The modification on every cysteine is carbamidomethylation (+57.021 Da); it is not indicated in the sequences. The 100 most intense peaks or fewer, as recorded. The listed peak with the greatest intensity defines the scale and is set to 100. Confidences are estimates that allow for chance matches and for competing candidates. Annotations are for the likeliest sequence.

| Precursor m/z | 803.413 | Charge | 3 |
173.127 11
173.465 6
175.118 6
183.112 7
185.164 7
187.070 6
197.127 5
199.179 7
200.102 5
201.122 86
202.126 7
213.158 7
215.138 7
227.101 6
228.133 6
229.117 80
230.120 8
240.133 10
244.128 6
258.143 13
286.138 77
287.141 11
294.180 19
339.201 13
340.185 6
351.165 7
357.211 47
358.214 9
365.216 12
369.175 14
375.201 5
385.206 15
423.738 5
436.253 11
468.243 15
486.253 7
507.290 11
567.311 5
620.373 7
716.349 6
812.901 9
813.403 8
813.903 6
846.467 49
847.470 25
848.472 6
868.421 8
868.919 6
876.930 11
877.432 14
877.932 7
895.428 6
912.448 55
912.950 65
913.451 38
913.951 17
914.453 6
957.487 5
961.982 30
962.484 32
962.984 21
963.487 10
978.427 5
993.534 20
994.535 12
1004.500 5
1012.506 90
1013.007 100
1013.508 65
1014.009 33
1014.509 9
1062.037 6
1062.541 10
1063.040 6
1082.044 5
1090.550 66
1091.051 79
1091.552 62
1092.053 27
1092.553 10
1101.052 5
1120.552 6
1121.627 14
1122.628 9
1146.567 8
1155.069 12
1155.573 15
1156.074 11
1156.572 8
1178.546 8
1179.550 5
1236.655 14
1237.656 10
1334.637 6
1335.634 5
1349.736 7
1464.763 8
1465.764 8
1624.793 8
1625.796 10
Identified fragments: y18^2+ 13C 1013.007, y18^2+ 1012.506, a2 201.122, b2 229.117, y20^2+ 13C 1091.051, b3 286.138, y20^2+ 1090.550, y16^2+ 13C 912.950, y18^2+ 13C2 1013.508, y20^2+ 13C2 1091.552, y16^2+ 912.448, y8 846.467, a4 357.211, y16^2+ 13C2 913.451, y18^2+ 13C3 1014.009, y17^2+ 13C 962.484, y17^2+ 961.982, y20^2+ 13C3 1092.053, y8 13C 847.470, y17^2+ 13C2 962.984, y9 993.534, y2 294.180, y16^2+ 13C3 913.951, b5-18 468.243, b4 385.206, y21^2+ 13C 1155.573, y11 1236.655, y15^2+ 13C 877.432, y10 1121.627, a3 258.143, y9 13C 994.535, y3 365.216, y21^2+ 1155.069, y5 507.290, y4 436.253, y21^2+ 13C2 1156.074, b3 13C 287.141, y15^2+ 876.930, y19^2+ 13C 1062.541, y17^2+ 13C3 963.487, y14 13C 1625.796, y11 13C 1237.656, y10 13C 1122.628, a4 13C 358.214, y14^2+ 812.901, y15-17^2+ 868.421, y14 1624.793, y21^2+ 13C3 1156.572, y14^2+ 13C 813.403, y13 1464.763, b2 13C 230.120, y13 13C 1465.764, y21-17^2+ 1146.567, b5 486.253, a2 13C 202.126, y3^2+ 183.112, y15^2+ 13C2 877.932, y6 620.373, y12 1349.736, y14^2+ 13C2 813.903, y19^2+ 1062.037, int EG 187.070, y19^2+ 13C2 1063.040, int DK 244.128, y15-17^2+ 13C 868.919, int PE 227.101, y8 13C2 848.472, int PEI 340.185, b6-18 567.311, y20-17^2+ 1082.044, y8^2+ 423.738, int AQ 200.102
Peptide: VEGVTVAQCDIDKFPEIAAAFK
P(correct): 99%
Share of listed intensity explained: 89%
Bonds covered: 19 of 21
Order not fixed by the main ion series: P15-E16, F21-K22

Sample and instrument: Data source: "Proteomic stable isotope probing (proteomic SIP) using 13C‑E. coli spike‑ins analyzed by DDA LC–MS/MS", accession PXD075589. Sample conditions: organism: mouse gut microbiome with Escherichia coli spike-in; material: feces peptides spiked with E. coli peptides; treatment: 13C-labeled E. coli peptide spike-in; dose: 50 atom% 13C. Digested with trypsin. Fragment spectra were generated by HCD and measured on Orbitrap Fusion.